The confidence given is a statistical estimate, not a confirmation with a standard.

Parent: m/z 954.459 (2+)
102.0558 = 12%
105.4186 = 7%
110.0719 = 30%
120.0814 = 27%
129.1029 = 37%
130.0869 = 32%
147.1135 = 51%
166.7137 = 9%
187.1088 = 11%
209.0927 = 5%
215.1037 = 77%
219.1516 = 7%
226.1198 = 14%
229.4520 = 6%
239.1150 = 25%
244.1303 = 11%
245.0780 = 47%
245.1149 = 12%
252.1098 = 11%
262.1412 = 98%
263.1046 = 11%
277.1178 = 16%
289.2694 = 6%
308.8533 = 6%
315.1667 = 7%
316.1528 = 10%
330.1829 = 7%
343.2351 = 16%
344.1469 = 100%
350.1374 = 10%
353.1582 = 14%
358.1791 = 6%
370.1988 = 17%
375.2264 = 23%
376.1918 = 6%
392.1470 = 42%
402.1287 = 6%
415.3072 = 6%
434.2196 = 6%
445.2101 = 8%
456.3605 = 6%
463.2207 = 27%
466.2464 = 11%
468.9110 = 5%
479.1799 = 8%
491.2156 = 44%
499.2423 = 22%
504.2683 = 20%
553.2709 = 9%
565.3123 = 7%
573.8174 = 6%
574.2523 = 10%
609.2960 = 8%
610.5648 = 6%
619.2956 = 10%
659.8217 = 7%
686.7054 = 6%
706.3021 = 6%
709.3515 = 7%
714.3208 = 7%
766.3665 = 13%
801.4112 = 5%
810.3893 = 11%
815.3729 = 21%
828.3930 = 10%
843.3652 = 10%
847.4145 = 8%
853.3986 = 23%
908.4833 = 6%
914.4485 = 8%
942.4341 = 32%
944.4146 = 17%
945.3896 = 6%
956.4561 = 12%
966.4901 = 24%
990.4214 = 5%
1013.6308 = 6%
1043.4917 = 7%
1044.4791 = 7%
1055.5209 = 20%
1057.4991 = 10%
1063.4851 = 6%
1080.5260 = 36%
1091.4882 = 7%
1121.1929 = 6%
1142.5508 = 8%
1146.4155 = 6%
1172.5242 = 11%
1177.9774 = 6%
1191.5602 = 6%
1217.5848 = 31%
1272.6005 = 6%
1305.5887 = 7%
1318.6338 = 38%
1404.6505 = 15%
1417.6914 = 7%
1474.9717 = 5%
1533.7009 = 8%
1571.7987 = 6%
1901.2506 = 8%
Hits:
1. VDEFVTHNLSFDEIN(deam)K	secure
Modifications: deamidation on N15
Formula: C85H126N20O30
Calculated monoisotopic mass: 1906.8949 Da
Explained intensity: 74%
Cleavages seen: 14 of 15
Protein match: Alcohol dehydrogenase class-3 (ADH5, P11766)
Taxon: Homo sapiens
Neutral mass: 1906.903 Da
Explained peaks: 147.1135 is y1, 262.1412 is y2, 375.2264 is y3, 504.2683 is y4, 619.2956 is y5, 766.3665 is y6, 853.3986 is y7, 966.4901 is y8, 1080.5260 is y9, 1217.5848 is y10, 609.2960 is y10^2, 1318.6338 is y11, 659.8217 is y11^2, 1417.6914 is y12, 709.3515 is y12^2, 847.4145 is y14^2, 215.1037 is b2, 344.1469 is b3, 491.2156 is b4, 828.3930 is b7, 942.4341 is b8, 1055.5209 is b9, 1142.5508 is b10, 1404.6505 is b12, 1533.7009 is b13, 129.1029 is y1-H2O, 130.0869 is y1-NH3, 244.1303 is y2-H2O, 245.1149 is y2-NH3, 810.3893 is b7-H2O, 1272.6005 is b11-NH3, 815.3729 is b14-NH3^2, 187.1088 is a2, 316.1528 is a3, 463.2207 is a4, 239.1150 is internal-TH, 245.0780 is internal-DE, 252.1098 is internal-HN, 263.1046 is internal-FD, 277.1178 is internal-EF, 315.1667 is internal-NLS, 350.1374 is internal-SFD, 353.1582 is internal-THN, 392.1470 is internal-DEF, 466.2464 is internal-THNL, 479.1799 is internal-SFDE, 102.0558 is E immonium, 110.0719 is H immonium, 120.0814 is F immonium

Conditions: The sample analysed here came from Homo sapiens. Experimental condition: clinical group: histologically normal; time: adult; material: liver; extract: basic reversed-phase peptide fractionation; method: basic reversed-phase fractionation, LTQ Orbitrap Velos; fraction: 02. Enzymatic digestion was performed using trypsin. Acquired with HCD fragmentation.